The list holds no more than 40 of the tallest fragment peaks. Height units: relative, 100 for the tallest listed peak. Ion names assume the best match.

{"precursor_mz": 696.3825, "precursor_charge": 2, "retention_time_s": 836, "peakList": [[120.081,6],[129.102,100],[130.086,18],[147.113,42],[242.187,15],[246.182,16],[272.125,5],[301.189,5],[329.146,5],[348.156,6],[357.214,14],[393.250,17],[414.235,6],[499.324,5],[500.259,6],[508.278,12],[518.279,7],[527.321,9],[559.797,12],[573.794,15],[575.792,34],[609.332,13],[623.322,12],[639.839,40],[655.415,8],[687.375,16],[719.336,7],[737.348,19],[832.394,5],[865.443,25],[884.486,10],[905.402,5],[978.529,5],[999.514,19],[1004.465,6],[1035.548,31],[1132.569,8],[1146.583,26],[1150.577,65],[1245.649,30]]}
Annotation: 147.113: y1 +K; 246.182: y2 +V; 393.250: y3 +F; 508.278: y4 +D; 737.348: y6 +ND; 865.443: y7 +K; 978.529: y8 +L; 1035.548: y9 +G; 518.279: y9^2; 1150.577: y10 +D; 575.792: y10^2; 639.839: y11^2 +K; 242.187: b2 +LK; 357.214: b3 +D; 414.235: b4 +G; 527.321: b5 +L; 655.415: b6 +K; 884.486: b8 +ND; 999.514: b9 +D; 500.259: b9^2; 1146.583: b10 +F; 573.794: b10^2; 1245.649: b11 +V; 129.102: y1-H2O; 130.086: y1-NH3; 719.336: y6-H2O; 1132.569: y10-H2O; 499.324: a5; 687.375: parent-H2O^2; 120.081: imm(F)
Peptide matches: {"LKDGLKNDDFVK": "99%"}
Calculated monoisotopic mass: 1390.7456 Da
Mass error: +3.5 ppm
Cleavages seen: 10 of 11
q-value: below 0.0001
Taxon: Methanococcus maripaludis
Precursor neutral mass: 1390.750 Da
Order taken from the database: N7-D8

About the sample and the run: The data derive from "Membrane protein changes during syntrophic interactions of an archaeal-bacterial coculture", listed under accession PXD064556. Organisms in this study: Nitratidesulfovibrio vulgaris str. Hildenborough and Methanococcus maripaludis S2. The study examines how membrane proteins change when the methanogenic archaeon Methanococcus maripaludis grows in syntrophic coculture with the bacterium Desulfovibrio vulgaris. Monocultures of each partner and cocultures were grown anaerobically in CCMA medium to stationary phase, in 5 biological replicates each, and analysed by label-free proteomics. Sample details: treatment: monoculture; material: whole cells; medium: CCMA medium, anaerobic, 37 °C; time: stationary phase. Digestion enzyme: trypsin. Which instrument and fragmentation? Orbitrap Exploris 480 and HCD.